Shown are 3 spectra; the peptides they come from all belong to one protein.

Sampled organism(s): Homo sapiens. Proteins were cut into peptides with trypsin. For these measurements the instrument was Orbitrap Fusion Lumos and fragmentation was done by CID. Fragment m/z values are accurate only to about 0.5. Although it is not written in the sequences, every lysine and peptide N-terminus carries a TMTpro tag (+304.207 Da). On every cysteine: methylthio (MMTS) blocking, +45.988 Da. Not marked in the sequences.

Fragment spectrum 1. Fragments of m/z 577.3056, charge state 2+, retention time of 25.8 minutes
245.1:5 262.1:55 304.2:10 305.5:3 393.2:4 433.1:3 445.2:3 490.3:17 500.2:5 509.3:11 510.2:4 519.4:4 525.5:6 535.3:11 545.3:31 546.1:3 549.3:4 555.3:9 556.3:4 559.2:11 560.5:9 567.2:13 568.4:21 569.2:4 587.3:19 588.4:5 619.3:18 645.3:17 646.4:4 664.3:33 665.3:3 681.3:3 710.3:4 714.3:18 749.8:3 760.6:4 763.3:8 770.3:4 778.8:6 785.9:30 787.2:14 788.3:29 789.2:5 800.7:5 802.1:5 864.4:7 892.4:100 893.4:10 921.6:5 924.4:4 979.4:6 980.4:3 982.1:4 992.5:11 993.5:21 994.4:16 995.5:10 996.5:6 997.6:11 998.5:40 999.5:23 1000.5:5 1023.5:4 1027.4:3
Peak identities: 262.1: y2 | 490.3: y4 | 619.3: y5 | 535.3: b2 | 664.3: b3 | 763.3: b4 | 892.4: b5 | 979.4: b6 | 245.1: y2-NH3 | 864.4: a5 | 568.4: precursor-H2O 2+ | 665.3: b3 iso1 | 893.4: b5 iso1 | 980.4: b6 iso1
Top hit: TEEVESR
ID confidence: fairly high

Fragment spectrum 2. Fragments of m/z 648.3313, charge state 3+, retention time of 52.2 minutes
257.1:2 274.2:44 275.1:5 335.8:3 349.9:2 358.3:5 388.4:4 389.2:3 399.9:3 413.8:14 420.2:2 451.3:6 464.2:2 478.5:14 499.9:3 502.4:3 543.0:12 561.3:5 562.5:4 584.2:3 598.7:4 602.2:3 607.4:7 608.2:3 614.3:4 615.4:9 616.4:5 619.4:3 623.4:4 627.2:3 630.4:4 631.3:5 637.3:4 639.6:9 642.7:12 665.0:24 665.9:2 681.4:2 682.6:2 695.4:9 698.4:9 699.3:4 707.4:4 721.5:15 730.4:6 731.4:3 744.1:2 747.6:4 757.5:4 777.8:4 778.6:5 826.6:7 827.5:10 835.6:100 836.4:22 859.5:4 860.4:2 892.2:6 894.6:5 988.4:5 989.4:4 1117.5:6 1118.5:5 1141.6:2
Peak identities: 274.2: y2 | 502.4: y4 | 615.4: y5 | 730.4: y6 | 859.5: y7 | 988.4: y8 | 1117.5: y9 | 623.4: y10 2+ | 561.3: b2 | 698.4: b3 | 413.8: b4 2+ | 478.5: b5 2+ | 543.0: b6 2+ | 607.4: b7 2+ | 665.0: b8 2+ | 721.5: b9 2+ | 835.6: b11 2+ | 257.1: y2-NH3 | 642.7: precursor-H2O 3+ | 699.3: b3 iso1 | 731.4: y6 iso1 | 860.4: y7 iso1 | 1118.5: y9 iso1
Top hit: QQHQEEEDILDVR
ID confidence: high

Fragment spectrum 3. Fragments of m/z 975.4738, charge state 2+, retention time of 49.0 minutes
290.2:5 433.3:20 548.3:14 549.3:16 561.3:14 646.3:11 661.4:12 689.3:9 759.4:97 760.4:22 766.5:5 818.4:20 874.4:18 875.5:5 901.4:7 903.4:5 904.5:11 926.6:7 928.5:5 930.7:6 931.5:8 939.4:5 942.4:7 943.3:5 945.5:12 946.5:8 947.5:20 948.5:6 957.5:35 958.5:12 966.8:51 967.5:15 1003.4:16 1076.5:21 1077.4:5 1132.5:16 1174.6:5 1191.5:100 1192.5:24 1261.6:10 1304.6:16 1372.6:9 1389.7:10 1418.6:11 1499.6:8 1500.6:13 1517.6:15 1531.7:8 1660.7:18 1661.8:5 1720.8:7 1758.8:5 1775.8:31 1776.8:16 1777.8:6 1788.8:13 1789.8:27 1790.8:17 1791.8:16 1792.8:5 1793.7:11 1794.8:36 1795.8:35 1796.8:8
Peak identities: 290.2: y2 | 646.3: y5 | 759.4: y6 | 874.4: y7 | 1003.4: y8 | 1132.5: y9 | 1261.6: y10 | 1389.7: y11 | 1517.6: y12 | 433.3: b1 | 561.3: b2 | 689.3: b3 | 818.4: b4 | 947.5: b5 | 1076.5: b6 | 1191.5: b7 | 1304.6: b8 | 1418.6: b9 | 1531.7: b10 | 1660.7: b11 | 1775.8: b12 | 1372.6: y11-NH3 | 1499.6: y12-H2O | 1500.6: y12-NH3 | 1174.6: b7-NH3 | 1758.8: b12-NH3 | 661.4: a3 | 966.8: precursor-H2O 2+ | 760.4: y6 iso1 | 875.5: y7 iso1 | 948.5: b5 iso1 | 1077.4: b6 iso1 | 1192.5: b7 iso1 | 1661.8: b11 iso1 | 1776.8: b12 iso1
Top hit: QQQEEEDLNLEDR
ID confidence: high

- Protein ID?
  G patch domain-containing protein 4 (GPATCH4, Q5T3I0).

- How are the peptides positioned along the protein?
  TEEVESR (321-327), QQQEEEDLNLEDR (340-352), QQHQEEEDILDVR (383-395).

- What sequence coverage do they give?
  33 of 446 amino acid residues (7%).